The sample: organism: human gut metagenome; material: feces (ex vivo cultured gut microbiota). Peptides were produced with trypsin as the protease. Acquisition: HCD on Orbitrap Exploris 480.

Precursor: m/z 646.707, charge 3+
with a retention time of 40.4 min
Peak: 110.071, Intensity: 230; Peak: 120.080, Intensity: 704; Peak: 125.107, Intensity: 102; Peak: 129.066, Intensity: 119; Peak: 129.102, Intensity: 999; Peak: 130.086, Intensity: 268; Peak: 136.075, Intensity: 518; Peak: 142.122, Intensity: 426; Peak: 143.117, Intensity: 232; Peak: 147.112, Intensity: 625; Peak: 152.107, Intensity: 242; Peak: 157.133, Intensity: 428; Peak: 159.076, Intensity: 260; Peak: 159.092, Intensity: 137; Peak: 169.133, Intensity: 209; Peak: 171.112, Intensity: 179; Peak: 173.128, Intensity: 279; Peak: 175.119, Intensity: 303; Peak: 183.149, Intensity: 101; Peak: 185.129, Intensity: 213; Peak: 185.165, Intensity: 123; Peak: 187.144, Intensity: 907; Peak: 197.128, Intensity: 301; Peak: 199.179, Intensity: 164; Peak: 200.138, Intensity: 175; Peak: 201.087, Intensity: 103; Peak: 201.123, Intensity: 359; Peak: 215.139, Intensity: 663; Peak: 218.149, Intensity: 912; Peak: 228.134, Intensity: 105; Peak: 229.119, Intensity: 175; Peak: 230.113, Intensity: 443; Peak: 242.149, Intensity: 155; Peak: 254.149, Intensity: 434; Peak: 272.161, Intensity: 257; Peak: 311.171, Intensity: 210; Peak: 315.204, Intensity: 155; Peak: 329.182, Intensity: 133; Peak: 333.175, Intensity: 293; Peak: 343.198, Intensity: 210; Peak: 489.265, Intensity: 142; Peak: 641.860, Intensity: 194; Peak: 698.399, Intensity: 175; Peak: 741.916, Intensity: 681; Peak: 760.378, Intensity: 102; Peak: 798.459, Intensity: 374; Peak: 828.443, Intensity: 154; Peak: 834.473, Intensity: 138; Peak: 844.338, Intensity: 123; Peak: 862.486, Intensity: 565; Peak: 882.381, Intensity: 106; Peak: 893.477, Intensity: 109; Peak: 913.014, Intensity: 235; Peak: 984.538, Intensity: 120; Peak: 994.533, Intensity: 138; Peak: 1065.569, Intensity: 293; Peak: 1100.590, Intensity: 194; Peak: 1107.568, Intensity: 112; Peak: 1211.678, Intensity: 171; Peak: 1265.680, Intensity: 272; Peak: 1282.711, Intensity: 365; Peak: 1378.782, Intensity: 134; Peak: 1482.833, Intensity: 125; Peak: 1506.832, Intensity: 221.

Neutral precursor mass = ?
1937.099 Da, found by subtracting 1.00728 from the m/z and multiplying the difference by 3.

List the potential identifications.
LTGALSIANIRPIEGVDAK
Assignment confidence: high

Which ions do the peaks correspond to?
147.112 y1, 218.149 y2, 333.175 y3, 489.265 y5, 828.443 y8, 984.538 y9, 1211.678 y11, 1282.711 y12, 641.860 y12 2+, 698.399 y13 2+, 1482.833 y14, 741.916 y14 2+, 798.459 y15 2+, 862.486 y17 2+, 913.014 y18 2+, 215.139 b2, 272.161 b3, 343.198 b4, 129.102 y1-H2O, 130.086 y1-NH3, 200.138 y2-H2O, 201.123 y2-NH3, 1265.680 y12-NH3, 1378.782 y13-NH3, 197.128 b2-H2O, 254.149 b3-H2O, 187.144 a2, 315.204 a4, 129.066 GA internal, 157.133 AL-CO internal, 159.076 TG internal, 185.129 AL internal, 228.134 NI internal, 230.113 TGA internal, 242.149 GAL internal, 329.182 GALS internal

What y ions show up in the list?
y1, y2, y3, y5, y8, y9, y11, y12, y13, y14, y15, y17 and y18.